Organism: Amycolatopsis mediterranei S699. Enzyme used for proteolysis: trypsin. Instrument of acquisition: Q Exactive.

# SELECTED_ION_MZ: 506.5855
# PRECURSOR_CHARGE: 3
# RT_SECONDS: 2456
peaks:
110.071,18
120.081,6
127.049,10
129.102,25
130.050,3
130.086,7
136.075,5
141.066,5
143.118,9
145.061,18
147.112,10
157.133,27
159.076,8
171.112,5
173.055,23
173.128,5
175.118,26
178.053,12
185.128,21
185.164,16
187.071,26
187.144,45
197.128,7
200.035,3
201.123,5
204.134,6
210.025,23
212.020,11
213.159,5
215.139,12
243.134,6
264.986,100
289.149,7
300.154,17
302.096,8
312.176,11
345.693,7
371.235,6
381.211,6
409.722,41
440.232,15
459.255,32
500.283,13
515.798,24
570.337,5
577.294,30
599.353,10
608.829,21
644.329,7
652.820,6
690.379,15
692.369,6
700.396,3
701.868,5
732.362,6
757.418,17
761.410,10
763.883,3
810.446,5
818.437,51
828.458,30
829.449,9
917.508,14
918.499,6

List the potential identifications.
DGEGELVGAIHQHR (secure, 99%)

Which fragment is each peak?
y7 = 818.44, y7^2+ = 409.72, y8^2+ = 459.26, y4 = 577.29, y1 = 175.12, y9^2+ = 515.80, b2 = 173.06, y11^2+ = 608.83, H immonium = 110.07, a2 = 145.06, GEL internal = 300.15, y5 = 690.38, y3 = 440.23, y8 = 917.51, y2 = 312.18, y6 = 761.41, b3 = 302.10, y5^2+ = 345.69, y4^2+ = 289.15, y6^2+ = 381.21, y13^2+ = 701.87